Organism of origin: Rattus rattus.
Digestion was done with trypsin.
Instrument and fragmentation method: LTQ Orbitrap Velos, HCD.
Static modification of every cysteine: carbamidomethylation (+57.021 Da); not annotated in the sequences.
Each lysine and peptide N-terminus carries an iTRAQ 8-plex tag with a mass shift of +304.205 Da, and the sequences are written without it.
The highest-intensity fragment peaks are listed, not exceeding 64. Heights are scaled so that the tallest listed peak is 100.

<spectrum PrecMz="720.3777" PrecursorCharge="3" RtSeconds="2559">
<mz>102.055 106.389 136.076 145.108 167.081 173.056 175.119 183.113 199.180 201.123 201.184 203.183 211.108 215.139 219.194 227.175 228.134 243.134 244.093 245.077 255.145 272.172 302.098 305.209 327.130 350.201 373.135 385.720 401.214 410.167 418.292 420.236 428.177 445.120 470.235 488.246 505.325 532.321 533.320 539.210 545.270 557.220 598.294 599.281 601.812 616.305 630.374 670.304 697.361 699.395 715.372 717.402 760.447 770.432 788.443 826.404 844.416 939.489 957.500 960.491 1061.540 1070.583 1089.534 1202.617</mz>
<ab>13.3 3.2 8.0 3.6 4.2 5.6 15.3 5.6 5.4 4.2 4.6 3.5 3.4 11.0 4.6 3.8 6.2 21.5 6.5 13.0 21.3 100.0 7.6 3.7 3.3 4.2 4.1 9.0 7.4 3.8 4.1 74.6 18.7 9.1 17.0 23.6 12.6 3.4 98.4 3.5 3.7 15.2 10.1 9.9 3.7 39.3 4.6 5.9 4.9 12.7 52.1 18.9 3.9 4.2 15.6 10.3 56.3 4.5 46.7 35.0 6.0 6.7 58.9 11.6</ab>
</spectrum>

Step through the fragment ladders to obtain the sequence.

The precursor at m/z 720.3777, charge 3+, has a neutral mass of 2158.111 Da.

y ions in order from the C-terminus, measured from water plus a proton (19.018):
y1 175.119: +156.101 = R
y2 272.172: +97.053 = P
y3 401.214: +129.042 = E
y4 488.246: +87.032 = S
y5 616.305: +128.059 = Q
y6 715.372: +99.067 = V
y7 844.416: +129.044 = E
y8 957.500: +113.084 = L/I
y9 1070.583: +113.083 = L/I
MH+ - last y ion: 1088.54 = a gap that this step does not resolve

Take a proton (1.007) as the start and read the b series from the N-terminus:
b1 420.236: +419.229 = D with the terminal +304.21
b2 533.320: +113.084 = L/I
b3 630.374: +97.054 = P
b4 717.402: +87.028 = S
b5 788.443: +71.041 = A
b7 960.491: +172.048 = perhaps D + G (order unknown)
b8 1089.534: +129.043 = E
b9 1202.617: +113.083 = L/I

Sequence with mass gaps: DLPSA(172.048 Da)ELLEVQSEPR. L = Leu or Ile.

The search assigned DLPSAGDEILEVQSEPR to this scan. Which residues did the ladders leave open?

GD accounts for the 172.048 gap (calc. 172.048).
The peptide's calculated mass is 2158.106 Da.

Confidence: near certain
What each peak is: 175.119 [y1 +R]; 272.172 [y2 +P]; 401.214 [y3 +E]; 488.246 [y4 +S]; 616.305 [y5 +Q]; 715.372 [y6 +V]; 844.416 [y7 +E]; 957.500 [y8 +L]; 1070.583 [y9 +I]; 420.236 [b1 +D]; 533.320 [b2 +L]; 630.374 [b3 +P]; 717.402 [b4 +S]; 788.443 [b5 +A]; 960.491 [b7 +GD]; 1089.534 [b8 +E]; 1202.617 [b9 +I]; 255.145 [y2-NH3]; 470.235 [y4-H2O]; 598.294 [y5-H2O]; 599.281 [y5-NH3]; 697.361 [y6-H2O]; 826.404 [y7-H2O]; 939.489 [y8-H2O]; 699.395 [b4-H2O]; 770.432 [b5-H2O]; 505.325 [a2]; 760.447 [a5]; 1061.540 [a8]; 173.056 [int(GD)]; 199.180 [int(IL-CO)]; 215.139 [int(EI-CO)]; 227.175 [int(IL)]; 228.134 [int(VQ)]; 243.134 [int(EI)]; 244.093 [int(AGD)]; 245.077 [int(DE)]; 302.098 [int(GDE)]; 373.135 [int(AGDE)]; 428.177 [int(PSAGD)]; 557.220 [int(PSAGDE)]; 102.055 [imm E]; 305.209 [cleaved tag]